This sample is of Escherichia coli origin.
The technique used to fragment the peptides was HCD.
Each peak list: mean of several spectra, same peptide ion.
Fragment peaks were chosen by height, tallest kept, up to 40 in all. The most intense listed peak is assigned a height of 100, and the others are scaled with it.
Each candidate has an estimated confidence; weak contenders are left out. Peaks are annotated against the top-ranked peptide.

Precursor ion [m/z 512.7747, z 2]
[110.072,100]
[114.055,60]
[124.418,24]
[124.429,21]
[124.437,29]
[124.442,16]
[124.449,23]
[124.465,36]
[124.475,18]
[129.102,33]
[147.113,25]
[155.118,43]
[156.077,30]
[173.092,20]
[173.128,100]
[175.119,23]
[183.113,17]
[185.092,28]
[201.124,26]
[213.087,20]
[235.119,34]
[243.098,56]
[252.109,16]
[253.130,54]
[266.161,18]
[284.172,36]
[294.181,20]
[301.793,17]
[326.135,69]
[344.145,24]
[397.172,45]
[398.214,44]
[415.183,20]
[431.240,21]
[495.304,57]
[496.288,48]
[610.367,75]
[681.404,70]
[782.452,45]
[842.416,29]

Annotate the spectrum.
147.113 -> y1, 284.172 -> y2, 398.214 -> y3, 610.367 -> y5, 681.404 -> y6, 782.452 -> y7, 114.055 -> b1, 243.098 -> b2, 344.145 -> b3, 415.183 -> b4, 129.102 -> y1-H2O, 266.161 -> y2-H2O, 326.135 -> b3-H2O, 397.172 -> b4-H2O, 173.092 -> internal TA, 252.109 -> internal NH, 110.072 -> H immonium

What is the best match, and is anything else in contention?
- [Acetyl]-AETAVINHK	99%